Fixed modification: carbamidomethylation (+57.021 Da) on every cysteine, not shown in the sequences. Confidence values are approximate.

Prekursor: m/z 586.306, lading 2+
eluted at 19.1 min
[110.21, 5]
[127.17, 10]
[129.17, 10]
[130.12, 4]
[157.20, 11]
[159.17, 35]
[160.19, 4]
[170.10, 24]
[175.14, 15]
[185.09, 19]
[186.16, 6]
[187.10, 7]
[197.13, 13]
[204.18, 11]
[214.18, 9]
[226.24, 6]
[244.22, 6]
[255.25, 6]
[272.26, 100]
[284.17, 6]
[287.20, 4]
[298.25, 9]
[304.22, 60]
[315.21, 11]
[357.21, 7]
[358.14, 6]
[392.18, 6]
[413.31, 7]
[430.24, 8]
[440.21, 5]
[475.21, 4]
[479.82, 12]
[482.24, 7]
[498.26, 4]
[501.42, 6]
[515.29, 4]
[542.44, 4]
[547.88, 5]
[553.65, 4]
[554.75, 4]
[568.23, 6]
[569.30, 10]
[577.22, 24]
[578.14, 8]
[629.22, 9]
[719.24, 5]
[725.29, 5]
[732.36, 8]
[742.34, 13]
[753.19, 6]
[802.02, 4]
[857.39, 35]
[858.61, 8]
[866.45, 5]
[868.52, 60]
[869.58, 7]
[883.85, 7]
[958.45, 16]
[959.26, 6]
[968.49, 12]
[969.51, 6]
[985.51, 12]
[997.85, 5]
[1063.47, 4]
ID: GRPEISLDER
Estimated probability: 0.99
Alternative assignments: none in contention
Modified residues: none
Assignments:
157.20,y1-18
175.14,y1
197.13,b2-17
214.18,b2
287.20,y2-17
304.22,y2
440.21,b4
479.82,y8^2+
515.29,y4-17
577.22,prec-18^2+
732.36,y6
868.52,b8
869.58,b8 isotope
958.45,y8
959.26,y8 isotope

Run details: Species in the dataset: Homo sapiens and Human coronavirus OC43. Sample details: strain: HEK293; material: cells. The proteins were cleaved with trypsin. Fragmentation: HCD; instrument: Orbitrap Fusion Lumos. Fragment tolerance: 0.5 m/z.